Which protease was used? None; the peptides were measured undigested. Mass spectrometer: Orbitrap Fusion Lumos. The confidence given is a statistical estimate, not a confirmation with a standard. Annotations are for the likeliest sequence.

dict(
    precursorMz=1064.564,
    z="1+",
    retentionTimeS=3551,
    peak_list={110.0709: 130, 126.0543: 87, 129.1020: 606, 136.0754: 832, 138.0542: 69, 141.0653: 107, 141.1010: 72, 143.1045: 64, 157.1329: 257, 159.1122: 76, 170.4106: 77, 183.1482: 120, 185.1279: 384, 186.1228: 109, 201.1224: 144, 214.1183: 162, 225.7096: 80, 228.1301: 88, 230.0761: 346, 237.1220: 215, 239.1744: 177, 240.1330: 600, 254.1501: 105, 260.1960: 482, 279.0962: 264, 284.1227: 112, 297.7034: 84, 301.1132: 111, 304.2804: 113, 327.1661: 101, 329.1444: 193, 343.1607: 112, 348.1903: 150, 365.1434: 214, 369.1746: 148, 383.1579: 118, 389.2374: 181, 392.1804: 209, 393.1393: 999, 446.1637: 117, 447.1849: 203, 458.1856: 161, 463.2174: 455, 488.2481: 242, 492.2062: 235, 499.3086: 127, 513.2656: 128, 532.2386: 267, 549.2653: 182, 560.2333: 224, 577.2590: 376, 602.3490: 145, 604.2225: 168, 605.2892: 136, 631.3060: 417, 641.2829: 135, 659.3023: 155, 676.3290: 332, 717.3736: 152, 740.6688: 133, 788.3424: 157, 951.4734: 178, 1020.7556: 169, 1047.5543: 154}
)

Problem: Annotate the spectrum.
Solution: y2 +KL 260.1960 | y3 +E 389.2374 | y5 +NV 602.3490 | y6 +D 717.3736 | b2 +AL 185.1279 | b3 +Y 348.1903 | b4 +D 463.2174 | b5 +N 577.2590 | b6 +V 676.3290 | b5-NH3 560.2333 | b6-NH3 659.3023 | b7-NH3 788.3424 | a2 157.1329 | a5 549.2653 | internal DNV 329.1444 | internal NVE 343.1607 | internal LYD 392.1804 | internal YDN 393.1393 | internal DNVE 458.1856 | internal YDNV 492.2062 | Y immonium 136.0754

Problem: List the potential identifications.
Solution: ALYDNVEKL 99%

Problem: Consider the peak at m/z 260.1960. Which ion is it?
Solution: m/z 260.1960 represents y2, namely the last 2 residues (KL), charge 1+.

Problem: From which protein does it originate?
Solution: Asparagine synthetase [glutamine-hydrolyzing] (ASNS, P08243, Homo sapiens), residues 214 to 222.

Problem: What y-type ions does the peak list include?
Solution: y2, y3, y5 and y6.